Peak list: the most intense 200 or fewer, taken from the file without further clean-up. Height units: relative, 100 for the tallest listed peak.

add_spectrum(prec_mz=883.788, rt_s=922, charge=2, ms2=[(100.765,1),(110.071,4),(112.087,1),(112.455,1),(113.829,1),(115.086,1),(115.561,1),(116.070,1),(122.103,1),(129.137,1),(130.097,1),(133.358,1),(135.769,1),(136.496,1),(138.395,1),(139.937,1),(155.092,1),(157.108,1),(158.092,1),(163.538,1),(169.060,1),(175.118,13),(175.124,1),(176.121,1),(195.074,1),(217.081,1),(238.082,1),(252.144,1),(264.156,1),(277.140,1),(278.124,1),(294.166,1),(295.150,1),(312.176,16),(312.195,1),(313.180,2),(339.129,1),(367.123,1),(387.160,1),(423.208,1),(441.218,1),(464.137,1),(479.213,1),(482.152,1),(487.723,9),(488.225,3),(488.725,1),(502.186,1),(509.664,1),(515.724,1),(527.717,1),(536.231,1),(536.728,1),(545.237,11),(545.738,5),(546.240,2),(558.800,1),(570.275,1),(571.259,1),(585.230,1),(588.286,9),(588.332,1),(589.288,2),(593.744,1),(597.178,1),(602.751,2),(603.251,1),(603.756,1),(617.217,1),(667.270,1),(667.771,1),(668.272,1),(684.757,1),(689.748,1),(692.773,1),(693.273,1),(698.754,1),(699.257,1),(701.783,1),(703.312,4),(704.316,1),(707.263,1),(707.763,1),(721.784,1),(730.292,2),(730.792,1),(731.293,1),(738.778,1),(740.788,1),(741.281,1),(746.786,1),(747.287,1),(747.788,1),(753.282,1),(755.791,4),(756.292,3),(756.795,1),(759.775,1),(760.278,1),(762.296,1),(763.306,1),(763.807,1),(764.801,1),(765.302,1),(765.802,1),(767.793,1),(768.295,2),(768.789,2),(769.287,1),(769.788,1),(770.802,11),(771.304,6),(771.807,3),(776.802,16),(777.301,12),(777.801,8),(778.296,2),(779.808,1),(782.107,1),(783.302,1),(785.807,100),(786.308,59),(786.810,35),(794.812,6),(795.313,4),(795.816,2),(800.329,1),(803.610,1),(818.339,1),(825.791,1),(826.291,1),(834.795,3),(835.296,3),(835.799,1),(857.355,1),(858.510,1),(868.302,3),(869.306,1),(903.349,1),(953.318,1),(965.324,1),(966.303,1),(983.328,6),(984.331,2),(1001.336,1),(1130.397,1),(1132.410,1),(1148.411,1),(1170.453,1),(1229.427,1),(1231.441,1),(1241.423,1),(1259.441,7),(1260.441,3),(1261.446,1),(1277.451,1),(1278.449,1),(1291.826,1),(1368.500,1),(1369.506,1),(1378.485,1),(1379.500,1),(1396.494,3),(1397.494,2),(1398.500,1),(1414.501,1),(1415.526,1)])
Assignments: 110.071 imm(H) | 112.087 imm(R-NH3) | 129.137 reporter ion | 157.108 y1-H2O | 158.092 y1-NH3 | 169.060 b2-H3PO4 | 175.118 y1 | 176.121 y1 13C | 294.166 y2-H2O | 295.150 y2-NH3 | 312.176 y2 | 313.180 y2 13C | 387.160 internal DDR | 423.208 y3-H2O | 441.218 y3 | 479.213 y7-NH3++ | 487.723 y7++ | 488.225 y7++ 13C | 488.725 y7++ 13C2 | 502.186 internal DDRD | 536.231 y8-H2O++ | 536.728 y8-NH3++ | 545.237 y8++ | 545.738 y8++ 13C | 546.240 y8++ 13C2 | 570.275 y4-H2O | 571.259 y4-NH3 | 588.286 y4 | 589.288 y4 13C | 593.744 y9-H2O++ | 602.751 y9++ | 603.251 y9++ 13C | 603.756 y9++ 13C2 | 667.270 y10++ | 667.771 y10++ 13C | 668.272 y10++ 13C2 | 701.783 y11-H3PO4++ | 703.312 y5 | 704.316 y5 13C | 730.292 y12-H3PO4++ | 730.792 y12-H3PO4++ 13C | 731.293 y12-H3PO4++ 13C2 | 800.329 y6-H2O | 818.339 y6 | 834.795 precursor-H3PO4++ | 835.296 precursor-H3PO4++ 13C | 835.799 precursor-H3PO4++ 13C2
Peptide call: (ac)-S(ph)GS(ph)EDDRDDFEHR
Confidence: very strong, 99%
Monoisotopic mass: 1765.5618 Da
Intensity explained: 25%
Cleavages seen: 10 of 12
Source protein: Chromodomain-helicase-DNA-binding protein 4a isoform X1 (chd4a, A0A8M9PRM2)
Residues: 2-14
Taxon: Danio rerio
Observed mass: 1765.561 Da
Order not shown by the fragments: S1-S3

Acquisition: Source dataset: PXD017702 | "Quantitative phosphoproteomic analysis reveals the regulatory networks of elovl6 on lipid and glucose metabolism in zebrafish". The specimen is from Danio rerio. Recorded for this sample: material: liver; extract: IMAC phosphopeptide enrichment; tmt mix: wild type and elovl6 knockout livers. Cleavage enzyme: trypsin. Instrument: Q Exactive Plus, HCD.